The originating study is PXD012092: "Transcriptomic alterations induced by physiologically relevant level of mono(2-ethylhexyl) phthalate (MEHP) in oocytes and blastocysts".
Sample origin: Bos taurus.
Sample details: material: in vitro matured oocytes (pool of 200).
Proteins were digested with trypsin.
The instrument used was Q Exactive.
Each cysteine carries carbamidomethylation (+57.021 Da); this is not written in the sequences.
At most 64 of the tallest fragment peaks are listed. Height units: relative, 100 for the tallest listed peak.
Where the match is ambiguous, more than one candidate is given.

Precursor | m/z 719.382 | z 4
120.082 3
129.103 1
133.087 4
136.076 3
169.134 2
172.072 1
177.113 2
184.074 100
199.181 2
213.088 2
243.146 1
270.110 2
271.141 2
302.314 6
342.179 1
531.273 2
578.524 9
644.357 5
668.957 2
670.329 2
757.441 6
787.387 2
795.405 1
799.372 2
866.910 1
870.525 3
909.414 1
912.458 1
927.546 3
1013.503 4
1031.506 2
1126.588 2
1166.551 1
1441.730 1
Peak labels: 670.33 = y6+, 799.37 = y7+ +E, 912.46 = y8+ +I, 1013.50 = y9+ +T, 1126.59 = y10+ +I, 1441.73 = y13+ +TDV, 531.27 = b4+, 644.36 = b5+ +L, 757.44 = b6+ +L, 870.53 = b7+ +L, 927.55 = b8+ +G, 120.08 = immonium F
Likeliest peptide: RTLCLLLGPDFFTDVITIETADHAR - 90%
Modifications: only the fixed ones
Theoretical neutral mass: 2873.4746 Da
From protein: Major vault protein (MVP, Q3SYU9)
Position in protein: 512-536
Protein's organism: Bos taurus
Precursor neutral mass: 2873.499 Da